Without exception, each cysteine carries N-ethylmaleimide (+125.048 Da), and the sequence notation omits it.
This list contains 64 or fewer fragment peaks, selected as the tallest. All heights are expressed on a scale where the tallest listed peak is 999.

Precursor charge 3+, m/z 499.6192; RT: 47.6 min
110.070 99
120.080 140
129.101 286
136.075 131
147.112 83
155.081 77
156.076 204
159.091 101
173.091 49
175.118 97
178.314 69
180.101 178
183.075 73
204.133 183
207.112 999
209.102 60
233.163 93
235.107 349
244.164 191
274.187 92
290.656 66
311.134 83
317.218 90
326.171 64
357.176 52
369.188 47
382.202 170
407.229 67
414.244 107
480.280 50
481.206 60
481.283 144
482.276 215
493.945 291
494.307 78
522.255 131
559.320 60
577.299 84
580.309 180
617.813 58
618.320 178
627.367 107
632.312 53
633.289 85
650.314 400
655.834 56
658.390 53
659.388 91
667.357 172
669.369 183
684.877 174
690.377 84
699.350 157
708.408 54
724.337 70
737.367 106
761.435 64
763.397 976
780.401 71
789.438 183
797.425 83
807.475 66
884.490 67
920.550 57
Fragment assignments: 156.076 is y1, 580.309 is y5, 290.656 is y5++, 708.408 is y6, 807.475 is y7, 920.550 is y8, 627.367 is y11++, 684.877 is y12++, 577.299 is b5, 690.377 is b6, 789.438 is b7, 493.945 is precursor-NH3+++, 110.070 is immonium H, 136.075 is immonium Y
Matches:
1. KDGYIIVKPEVVH (near certain, 99%)
PTMs: none | Elemental formula: C70H113N17O19 | Theoretical neutral mass: 1495.8399 Da | Bond coverage: 7 of 12 | Measured neutral mass: 1495.836 Da | Termini: one end was not made by the enzyme | Order not shown by the fragments: G3-I5, P9-V12

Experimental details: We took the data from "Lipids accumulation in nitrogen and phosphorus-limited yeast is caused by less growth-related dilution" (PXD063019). Species in the dataset: Yarrowia lipolytica and Rhodotorula toruloides. Experimental condition: strain: IFO0880; material: cells; method: label-free data-dependent acquisition, Orbitrap Fusion Lumos. Enzymatic digestion was performed using trypsin. The data were collected using HCD fragmentation.